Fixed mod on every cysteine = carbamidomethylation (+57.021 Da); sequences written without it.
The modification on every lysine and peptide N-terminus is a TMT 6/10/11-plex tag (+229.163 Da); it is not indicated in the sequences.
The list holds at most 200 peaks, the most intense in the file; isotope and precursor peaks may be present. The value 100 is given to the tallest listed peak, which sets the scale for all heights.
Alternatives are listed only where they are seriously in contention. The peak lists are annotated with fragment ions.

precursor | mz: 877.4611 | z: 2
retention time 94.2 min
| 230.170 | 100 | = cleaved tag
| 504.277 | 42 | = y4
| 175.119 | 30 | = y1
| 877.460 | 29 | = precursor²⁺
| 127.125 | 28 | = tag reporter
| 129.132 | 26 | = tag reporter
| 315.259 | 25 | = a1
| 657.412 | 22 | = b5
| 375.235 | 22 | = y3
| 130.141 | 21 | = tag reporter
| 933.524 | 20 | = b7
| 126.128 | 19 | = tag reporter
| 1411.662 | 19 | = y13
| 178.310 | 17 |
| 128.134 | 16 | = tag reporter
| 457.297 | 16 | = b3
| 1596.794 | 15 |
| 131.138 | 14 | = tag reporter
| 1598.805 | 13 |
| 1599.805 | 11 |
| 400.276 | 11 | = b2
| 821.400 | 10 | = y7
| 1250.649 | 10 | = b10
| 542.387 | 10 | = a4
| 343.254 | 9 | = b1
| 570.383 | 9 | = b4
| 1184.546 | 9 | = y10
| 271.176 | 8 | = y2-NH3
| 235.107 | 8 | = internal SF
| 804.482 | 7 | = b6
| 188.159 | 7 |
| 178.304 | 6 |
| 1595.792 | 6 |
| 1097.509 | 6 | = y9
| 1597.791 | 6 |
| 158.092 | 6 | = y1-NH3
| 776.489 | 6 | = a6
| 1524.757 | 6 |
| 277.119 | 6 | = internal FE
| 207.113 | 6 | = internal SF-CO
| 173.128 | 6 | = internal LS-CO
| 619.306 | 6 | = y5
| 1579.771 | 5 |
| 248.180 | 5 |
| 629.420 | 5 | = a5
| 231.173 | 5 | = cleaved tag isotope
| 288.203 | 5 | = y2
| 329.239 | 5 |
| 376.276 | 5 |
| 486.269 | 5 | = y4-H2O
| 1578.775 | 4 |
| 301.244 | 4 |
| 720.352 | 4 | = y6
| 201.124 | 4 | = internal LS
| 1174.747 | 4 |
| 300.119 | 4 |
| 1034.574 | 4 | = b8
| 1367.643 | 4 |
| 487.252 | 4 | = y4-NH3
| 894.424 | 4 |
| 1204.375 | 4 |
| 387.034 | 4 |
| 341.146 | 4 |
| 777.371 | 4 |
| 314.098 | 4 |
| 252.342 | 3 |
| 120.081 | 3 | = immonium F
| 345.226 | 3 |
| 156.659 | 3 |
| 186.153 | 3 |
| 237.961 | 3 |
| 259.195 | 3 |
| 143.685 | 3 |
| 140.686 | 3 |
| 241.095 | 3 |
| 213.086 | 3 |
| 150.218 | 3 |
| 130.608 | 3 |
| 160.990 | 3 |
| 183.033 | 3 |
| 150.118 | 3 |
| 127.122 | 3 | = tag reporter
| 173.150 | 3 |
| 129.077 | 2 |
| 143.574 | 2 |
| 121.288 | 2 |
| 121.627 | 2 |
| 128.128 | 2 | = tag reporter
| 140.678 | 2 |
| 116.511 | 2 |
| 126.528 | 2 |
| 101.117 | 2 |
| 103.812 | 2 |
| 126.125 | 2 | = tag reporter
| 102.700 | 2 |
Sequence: IGGLSFETTDESLR (secure)
Share of listed intensity explained: 74%
Protein: Heterogeneous nuclear ribonucleoprotein A1 (Hnrnpa1, P49312)
Protein's organism: Mus musculus
Peptide ends: one end was not made by the enzyme
Stretches of unproven order: none

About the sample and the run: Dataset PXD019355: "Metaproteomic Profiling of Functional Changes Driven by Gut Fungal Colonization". The specimen is from Mus musculus. Sample conditions: material: jejunal tissue. The protease here was trypsin. These are HCD spectra acquired on Orbitrap Fusion Lumos.